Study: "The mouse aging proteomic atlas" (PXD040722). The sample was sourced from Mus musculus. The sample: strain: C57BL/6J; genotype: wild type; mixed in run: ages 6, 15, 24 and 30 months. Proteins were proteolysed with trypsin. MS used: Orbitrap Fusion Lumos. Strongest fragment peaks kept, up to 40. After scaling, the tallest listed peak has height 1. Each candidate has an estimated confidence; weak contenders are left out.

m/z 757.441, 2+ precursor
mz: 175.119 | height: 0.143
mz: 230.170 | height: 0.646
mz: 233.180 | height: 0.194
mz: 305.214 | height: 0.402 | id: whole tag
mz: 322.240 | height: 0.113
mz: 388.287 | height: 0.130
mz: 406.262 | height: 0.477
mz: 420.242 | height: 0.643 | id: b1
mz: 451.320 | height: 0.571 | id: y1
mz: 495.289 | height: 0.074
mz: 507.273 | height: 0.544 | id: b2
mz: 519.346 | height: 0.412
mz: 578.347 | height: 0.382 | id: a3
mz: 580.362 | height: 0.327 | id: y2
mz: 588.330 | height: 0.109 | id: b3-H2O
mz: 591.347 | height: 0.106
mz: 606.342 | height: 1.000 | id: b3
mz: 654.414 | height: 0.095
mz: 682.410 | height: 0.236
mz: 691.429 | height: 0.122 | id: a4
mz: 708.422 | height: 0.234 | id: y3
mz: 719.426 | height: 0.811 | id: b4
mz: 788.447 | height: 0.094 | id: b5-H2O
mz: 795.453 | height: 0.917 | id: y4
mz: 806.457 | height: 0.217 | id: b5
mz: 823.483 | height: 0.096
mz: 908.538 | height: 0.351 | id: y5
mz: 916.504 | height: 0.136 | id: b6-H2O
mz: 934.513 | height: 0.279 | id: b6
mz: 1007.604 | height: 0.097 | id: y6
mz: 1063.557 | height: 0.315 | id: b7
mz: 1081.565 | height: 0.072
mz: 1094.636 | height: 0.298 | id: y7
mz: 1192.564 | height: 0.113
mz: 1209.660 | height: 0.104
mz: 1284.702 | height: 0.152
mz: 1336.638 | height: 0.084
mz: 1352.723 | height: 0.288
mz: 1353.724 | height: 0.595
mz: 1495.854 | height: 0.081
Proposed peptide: (+304.21)-N(+0.98)SVISQEK(+304.21)
Match confidence: very high, 99%
Mods: a TMTpro tag on the N-terminus, deamidation on N1 and a TMTpro tag on K8
Elemental formula: C53[13C]14H114N12[15N]4O22
Calculated monoisotopic mass: 1512.8645 Da
Matched intensity: 65%
Backbone bonds with an ion: 7 of 7
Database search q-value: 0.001
Observed mass: 1512.867 Da